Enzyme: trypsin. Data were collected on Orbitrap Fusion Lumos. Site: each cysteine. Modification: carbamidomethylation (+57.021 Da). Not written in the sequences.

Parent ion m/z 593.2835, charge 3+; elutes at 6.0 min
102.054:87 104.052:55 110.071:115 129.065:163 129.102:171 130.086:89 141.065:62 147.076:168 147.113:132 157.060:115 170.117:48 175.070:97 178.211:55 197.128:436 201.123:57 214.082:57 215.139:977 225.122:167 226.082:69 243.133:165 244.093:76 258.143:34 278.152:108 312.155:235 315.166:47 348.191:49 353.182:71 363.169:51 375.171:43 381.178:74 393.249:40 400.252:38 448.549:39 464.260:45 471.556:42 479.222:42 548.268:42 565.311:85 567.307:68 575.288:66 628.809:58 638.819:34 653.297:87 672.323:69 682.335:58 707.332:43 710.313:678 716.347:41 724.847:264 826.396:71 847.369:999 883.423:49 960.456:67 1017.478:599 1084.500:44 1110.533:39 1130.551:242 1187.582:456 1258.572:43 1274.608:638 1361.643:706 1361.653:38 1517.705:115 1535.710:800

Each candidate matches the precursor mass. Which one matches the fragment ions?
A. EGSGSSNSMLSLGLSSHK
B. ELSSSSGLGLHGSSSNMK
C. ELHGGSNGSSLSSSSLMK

B, that is, ELSSSSGLGLHGSSSNMK. A count of matched b and y ions gives 1 for A, 15 for B and 5 for C.

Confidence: very strong, 99%
Annotation:
ion	m/z
y8+	847.369
a2+	215.139
y16+	1535.710
y7+	710.313
y13+	1274.608
y10+	1017.478
y12+	1187.582
y15++	724.847
y11+	1130.551
b3-H2O+	312.155
y1-H2O+	129.102
internal-SS-CO	147.076
b2-H2O+	225.122
b2+	243.133
y1+	147.113
Imm-H	110.071
internal-SS-H2O	157.060
y16-H2O+	1517.705
y2+	278.152
internal-SS	175.070
y1-NH3+	130.086
y6+	653.297
a1+	102.054
y14-H2O++	672.323
y9+	960.456
y13-H2O++	628.809
internal-LS	201.123
Imm-M	104.052
internal-SGLG	315.166
y3-NH3+	375.171
y4+	479.222
y14+	1361.653
internal-SGL	258.143